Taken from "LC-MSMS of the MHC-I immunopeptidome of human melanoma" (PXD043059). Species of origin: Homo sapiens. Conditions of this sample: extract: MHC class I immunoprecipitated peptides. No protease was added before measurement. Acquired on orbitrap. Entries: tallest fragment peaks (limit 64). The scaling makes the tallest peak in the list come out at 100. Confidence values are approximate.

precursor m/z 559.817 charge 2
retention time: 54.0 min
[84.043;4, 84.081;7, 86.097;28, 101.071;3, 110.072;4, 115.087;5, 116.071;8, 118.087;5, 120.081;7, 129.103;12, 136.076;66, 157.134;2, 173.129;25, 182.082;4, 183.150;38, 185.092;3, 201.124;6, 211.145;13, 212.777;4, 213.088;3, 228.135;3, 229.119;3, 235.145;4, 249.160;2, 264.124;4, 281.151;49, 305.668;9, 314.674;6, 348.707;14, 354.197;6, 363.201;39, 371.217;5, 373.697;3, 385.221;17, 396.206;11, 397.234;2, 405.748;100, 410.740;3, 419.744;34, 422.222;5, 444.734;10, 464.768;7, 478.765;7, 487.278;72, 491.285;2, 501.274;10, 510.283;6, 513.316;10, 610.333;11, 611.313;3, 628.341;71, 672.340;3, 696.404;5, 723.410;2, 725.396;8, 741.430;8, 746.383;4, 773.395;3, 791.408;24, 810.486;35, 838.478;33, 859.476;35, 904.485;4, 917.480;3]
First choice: RLDKDPIYV (prob. 99%)
Modifications: none | Explained intensity: 55% | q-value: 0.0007 | Protein match: Laminin subunit alpha-1 (LAMA1, P25391) | Residues: 2428-2436 | Taxon: Homo sapiens | Neutral mass: 1117.619 Da | Order not shown by the fragments: R1-D3
Ion assignments: {"628.341": "b5", "136.076": "imm(Y)", "281.151": "y2", "363.201": "b6++", "183.150": "internal-PI-CO", "810.486": "a7", "419.744": "b7++", "838.478": "b7", "86.097": "imm(L/I)", "385.221": "b3", "211.145": "internal-PI", "610.333": "b5-H2O", "513.316": "b4", "501.274": "b8++", "305.668": "b5-H2O++", "725.396": "b6", "84.081": "imm(K-NH3)", "314.674": "b5++", "201.124": "internal-LD-CO", "354.197": "b6-H2O++", "118.087": "y1", "611.313": "b5-NH3", "213.088": "internal-DP", "410.740": "b7-H2O++", "229.119": "internal-LD", "185.092": "internal-DP-CO", "491.285": "y4"}